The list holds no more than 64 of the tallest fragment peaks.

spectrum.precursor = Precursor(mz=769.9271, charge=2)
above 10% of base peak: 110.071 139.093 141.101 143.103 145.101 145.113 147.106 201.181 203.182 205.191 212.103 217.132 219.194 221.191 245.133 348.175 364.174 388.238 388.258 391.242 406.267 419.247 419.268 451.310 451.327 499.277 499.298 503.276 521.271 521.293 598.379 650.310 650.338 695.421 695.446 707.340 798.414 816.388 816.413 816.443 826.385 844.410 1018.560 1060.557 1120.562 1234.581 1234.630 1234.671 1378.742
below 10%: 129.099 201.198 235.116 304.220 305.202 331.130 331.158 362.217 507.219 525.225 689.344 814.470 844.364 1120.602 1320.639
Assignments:
m/z 695.446: y3
m/z 521.293: b2
m/z 844.410: b5
m/z 451.310: y1
m/z 816.413: a5
m/z 650.338: b3
m/z 406.267: b1
m/z 110.071: imm. H
m/z 503.276: b2-H2O
m/z 707.340: b4
m/z 826.385: b5-H2O
m/z 598.379: y2
m/z 1018.560: y6
m/z 689.344: b4-H2O
Rank 1: [+304.2054]-TDEGHPFK[+304.2054]
Estimated probability: 98%
Elemental formula: C55[13C]14H107N17[15N]2O20
Calculated monoisotopic mass: 1537.8350 Da
Mass error: +3.0 ppm
Matched intensity: 25%
Cleavages seen: 7 of 7
Source protein: Reticulon-1 (Rtn1, Q64548)
Position in protein: 652-659
Precursor neutral mass: 1537.840 Da
Residues the ladder does not order: none

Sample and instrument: Sample: Rattus norvegicus. Recorded for this sample: strain: Sprague-Dawley; material: whole brain tissue; time: 24 h after surgery; mixed groups: cecal ligation and puncture sepsis and sham surgery. Protease used: trypsin. Instrument for these spectra: TripleTOF 5600.